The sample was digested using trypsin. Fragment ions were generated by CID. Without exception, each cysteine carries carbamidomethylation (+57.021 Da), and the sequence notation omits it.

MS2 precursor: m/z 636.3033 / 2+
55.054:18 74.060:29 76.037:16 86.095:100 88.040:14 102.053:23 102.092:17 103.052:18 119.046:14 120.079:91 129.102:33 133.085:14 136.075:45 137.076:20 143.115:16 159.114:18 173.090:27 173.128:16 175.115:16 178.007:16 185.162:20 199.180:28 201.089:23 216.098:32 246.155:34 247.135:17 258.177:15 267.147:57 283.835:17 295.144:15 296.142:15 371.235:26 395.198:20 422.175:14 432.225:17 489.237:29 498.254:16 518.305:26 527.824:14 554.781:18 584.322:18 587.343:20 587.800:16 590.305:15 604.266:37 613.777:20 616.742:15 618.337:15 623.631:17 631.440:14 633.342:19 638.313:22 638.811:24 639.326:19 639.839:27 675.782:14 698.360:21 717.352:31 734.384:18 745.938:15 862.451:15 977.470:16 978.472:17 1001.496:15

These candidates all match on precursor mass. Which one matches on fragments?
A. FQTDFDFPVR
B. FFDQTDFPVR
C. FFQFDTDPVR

The answer is B. Compare the matched b and y ions: 3 for A, 8 for B and 4 for C.

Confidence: 99%
Assignments: T immonium (74.060) | D immonium (88.040) | F immonium (120.079) | a2+ (267.147) | b2+ (295.144) | y3+ (371.235) | y8++ (489.237) | y4+ (518.305) | y5+ (633.342) | y6-NH3+ (717.352) | y6+ (734.384) | y7+ (862.451) | y8+ (977.470) | y8+ isotope (978.472)